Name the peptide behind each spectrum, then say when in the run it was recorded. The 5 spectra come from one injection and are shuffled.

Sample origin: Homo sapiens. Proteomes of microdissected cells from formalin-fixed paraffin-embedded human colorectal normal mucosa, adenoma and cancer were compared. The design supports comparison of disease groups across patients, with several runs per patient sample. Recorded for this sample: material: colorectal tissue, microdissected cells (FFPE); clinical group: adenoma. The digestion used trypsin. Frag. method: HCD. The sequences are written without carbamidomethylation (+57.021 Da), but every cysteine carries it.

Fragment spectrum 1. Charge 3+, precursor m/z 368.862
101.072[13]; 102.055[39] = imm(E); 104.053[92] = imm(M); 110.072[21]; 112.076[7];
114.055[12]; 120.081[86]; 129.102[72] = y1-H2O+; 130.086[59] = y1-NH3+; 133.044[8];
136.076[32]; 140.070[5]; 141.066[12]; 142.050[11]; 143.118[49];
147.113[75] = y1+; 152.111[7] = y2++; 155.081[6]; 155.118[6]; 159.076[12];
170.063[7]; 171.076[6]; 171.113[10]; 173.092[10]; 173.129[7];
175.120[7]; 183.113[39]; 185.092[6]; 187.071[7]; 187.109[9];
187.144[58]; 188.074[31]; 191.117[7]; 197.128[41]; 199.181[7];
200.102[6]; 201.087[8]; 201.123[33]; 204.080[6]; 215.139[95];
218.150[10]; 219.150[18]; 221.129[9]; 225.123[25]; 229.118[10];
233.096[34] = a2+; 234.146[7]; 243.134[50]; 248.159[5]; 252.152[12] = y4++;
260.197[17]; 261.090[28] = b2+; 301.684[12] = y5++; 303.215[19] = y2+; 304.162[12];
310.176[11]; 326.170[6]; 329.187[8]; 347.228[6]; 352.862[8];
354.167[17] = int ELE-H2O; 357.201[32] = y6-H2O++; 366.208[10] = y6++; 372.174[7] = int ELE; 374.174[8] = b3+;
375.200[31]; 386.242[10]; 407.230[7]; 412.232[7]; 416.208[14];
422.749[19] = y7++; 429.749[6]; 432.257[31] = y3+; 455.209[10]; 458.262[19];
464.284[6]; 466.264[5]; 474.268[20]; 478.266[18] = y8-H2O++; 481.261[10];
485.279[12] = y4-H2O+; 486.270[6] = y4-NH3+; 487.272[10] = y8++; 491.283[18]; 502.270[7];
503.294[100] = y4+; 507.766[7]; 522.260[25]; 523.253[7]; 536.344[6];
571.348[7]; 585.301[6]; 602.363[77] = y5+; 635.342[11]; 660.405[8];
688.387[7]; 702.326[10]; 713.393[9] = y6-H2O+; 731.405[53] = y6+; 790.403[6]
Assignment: MELEVAERK
Estimated confidence: confident
Alternative assignments: none
Eluted at 60.4 min

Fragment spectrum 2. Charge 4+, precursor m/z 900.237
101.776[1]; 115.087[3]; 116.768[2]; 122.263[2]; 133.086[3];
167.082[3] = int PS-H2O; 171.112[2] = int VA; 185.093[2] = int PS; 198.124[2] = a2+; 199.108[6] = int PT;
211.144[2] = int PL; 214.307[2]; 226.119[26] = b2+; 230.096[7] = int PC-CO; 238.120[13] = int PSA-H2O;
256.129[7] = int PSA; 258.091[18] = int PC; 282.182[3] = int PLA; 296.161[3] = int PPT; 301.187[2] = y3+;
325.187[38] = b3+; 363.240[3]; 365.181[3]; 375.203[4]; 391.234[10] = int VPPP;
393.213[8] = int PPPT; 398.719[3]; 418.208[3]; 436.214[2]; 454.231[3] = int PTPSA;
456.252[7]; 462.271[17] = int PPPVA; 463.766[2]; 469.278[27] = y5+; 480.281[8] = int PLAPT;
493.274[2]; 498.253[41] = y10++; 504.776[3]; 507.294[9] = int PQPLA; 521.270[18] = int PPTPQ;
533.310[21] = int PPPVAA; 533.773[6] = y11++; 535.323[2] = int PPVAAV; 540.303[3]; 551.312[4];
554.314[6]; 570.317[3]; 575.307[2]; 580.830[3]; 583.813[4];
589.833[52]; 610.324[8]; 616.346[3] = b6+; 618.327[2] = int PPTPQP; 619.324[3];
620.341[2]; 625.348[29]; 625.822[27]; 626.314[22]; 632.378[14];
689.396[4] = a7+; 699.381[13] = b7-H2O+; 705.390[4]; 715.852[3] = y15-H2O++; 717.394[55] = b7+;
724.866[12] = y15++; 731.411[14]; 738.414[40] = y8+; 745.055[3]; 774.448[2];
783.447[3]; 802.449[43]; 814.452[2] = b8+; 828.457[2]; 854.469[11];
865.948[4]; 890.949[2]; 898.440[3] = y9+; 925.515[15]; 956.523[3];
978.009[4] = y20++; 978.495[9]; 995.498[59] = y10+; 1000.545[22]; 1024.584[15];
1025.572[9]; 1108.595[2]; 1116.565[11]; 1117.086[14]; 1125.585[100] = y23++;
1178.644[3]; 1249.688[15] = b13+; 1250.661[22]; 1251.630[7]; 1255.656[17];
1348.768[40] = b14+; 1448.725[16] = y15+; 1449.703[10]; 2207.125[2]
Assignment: PQVPPPTPPPVAAVPPTPQPLAPTPSAPCPATPAGPK
Estimated confidence: confident
Alternative assignments: none
Eluted at 188.5 min

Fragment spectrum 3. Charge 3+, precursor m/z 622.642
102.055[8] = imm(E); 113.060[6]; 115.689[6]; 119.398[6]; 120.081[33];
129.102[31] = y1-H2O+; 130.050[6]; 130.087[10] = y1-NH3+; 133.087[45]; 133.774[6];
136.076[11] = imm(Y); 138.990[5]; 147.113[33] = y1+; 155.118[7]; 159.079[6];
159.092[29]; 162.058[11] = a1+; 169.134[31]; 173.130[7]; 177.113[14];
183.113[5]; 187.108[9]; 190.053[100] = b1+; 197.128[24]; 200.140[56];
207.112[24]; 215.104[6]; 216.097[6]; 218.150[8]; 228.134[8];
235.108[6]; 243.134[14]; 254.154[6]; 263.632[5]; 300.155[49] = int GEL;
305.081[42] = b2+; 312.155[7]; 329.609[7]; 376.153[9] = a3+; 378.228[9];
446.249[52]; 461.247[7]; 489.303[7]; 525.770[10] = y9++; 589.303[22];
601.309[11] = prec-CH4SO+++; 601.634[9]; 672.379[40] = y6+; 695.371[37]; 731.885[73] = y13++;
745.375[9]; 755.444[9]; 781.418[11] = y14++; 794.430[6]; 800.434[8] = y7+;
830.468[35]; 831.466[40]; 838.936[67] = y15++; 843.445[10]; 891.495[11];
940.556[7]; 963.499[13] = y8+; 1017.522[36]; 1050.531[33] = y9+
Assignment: (+42.01)-M(+15.99)DVGELLSYQPNRGTK
Estimated confidence: confident
Alternative assignments: none
Eluted at 146.2 min

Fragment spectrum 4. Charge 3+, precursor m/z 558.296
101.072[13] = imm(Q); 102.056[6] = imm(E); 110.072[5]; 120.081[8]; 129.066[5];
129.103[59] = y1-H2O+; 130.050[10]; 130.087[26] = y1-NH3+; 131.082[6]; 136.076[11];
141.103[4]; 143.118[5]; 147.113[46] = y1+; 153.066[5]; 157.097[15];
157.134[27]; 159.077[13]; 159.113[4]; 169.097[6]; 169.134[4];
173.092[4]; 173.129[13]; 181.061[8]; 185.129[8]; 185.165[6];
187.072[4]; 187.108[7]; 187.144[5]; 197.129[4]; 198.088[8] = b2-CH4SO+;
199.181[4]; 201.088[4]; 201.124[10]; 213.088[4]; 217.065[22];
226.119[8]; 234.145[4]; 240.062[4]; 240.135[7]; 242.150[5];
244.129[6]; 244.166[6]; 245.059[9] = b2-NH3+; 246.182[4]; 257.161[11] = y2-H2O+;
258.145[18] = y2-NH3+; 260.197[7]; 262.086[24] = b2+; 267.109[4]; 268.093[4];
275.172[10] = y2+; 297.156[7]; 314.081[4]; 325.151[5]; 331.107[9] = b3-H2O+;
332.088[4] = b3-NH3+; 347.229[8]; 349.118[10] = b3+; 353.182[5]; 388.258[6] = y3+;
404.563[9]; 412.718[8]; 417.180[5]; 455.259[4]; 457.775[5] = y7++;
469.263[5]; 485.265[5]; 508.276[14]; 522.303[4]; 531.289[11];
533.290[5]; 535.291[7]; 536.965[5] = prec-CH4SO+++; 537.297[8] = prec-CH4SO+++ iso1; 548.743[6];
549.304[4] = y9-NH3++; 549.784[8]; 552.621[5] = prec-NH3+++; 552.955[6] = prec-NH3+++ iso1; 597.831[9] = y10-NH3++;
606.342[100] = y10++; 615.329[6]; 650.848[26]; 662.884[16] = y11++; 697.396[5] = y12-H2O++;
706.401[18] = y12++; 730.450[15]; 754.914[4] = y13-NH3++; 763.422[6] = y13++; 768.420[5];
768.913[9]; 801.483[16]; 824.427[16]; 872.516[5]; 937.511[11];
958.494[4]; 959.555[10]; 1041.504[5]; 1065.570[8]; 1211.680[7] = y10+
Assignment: M(+15.99)NSLPAERIQEIQK
Estimated confidence: confident
Alternative assignments: none
Eluted at 83.1 min

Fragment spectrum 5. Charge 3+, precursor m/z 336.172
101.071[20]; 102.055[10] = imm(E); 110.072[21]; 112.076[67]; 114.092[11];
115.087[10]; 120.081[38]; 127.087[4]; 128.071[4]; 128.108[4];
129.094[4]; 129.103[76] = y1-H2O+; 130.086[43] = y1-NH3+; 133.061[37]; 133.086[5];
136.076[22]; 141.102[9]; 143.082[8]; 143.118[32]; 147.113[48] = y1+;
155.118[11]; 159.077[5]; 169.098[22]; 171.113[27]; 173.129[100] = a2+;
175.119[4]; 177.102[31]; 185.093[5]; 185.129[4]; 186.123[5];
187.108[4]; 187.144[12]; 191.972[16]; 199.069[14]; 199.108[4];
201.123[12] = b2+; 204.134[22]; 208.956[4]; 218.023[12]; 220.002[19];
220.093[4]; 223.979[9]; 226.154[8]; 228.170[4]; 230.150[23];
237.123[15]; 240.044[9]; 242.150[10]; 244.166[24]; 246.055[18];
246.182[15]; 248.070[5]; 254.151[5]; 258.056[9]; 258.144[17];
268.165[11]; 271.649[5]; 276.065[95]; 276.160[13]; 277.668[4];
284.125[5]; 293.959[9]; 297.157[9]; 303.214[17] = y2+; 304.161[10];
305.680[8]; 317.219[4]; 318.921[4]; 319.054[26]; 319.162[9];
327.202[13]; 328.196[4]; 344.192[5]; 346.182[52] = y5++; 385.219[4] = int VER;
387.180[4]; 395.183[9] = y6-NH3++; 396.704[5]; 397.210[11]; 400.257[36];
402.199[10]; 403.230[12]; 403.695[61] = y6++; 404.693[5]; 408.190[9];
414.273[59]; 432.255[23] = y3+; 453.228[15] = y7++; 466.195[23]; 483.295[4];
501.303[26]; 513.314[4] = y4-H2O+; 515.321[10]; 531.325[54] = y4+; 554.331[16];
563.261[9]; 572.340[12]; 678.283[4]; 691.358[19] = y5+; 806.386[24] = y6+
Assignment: TVDCVERK
Estimated confidence: confident
Alternative assignments: none
Eluted at 22.1 min